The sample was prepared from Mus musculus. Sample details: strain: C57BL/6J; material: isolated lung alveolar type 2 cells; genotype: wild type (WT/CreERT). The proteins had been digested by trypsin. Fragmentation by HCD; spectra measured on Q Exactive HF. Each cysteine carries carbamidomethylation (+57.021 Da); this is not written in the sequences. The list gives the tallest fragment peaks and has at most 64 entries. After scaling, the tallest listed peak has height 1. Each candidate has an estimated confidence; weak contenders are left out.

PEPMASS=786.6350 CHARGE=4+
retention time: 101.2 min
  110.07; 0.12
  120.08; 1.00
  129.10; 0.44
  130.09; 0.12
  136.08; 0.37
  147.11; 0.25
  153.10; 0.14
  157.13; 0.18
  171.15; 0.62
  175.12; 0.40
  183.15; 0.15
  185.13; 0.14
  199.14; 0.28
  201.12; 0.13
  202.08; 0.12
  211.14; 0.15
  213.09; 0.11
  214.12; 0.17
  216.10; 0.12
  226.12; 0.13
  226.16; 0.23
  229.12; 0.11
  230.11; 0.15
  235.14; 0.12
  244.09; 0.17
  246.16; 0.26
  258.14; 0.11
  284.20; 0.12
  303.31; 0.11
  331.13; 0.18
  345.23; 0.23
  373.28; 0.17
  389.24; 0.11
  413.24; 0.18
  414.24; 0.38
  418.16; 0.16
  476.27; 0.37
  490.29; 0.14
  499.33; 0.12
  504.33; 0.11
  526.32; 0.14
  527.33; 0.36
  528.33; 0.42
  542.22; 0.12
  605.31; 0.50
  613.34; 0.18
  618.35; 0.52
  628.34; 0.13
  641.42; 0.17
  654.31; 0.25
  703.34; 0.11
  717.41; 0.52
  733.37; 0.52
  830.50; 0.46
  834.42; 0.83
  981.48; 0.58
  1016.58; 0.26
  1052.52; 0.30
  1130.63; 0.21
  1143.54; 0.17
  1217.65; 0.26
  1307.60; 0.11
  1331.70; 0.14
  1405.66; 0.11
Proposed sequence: VVPKGEDKEMDIYVSSQDAAFTQEMVAR [fairly confident]
PTMs: none
Monoisotopic mass: 3142.4951 Da
Intensity explained: 41%
Organism: Mus musculus
Order not fixed by the main ion series: P3-A19
Annotation: 175.12: y1+ | 246.16: y2+ | 345.23: y3+ | 476.27: y4+ | 605.31: y5+ | 733.37: y6+ | 834.42: y7+ | 981.48: y8+ | 1052.52: y9+ | 199.14: b2+ | 171.15: a2+ | 331.13: internal SQD | 418.16: internal SSQD | 120.08: F immonium | 136.08: Y immonium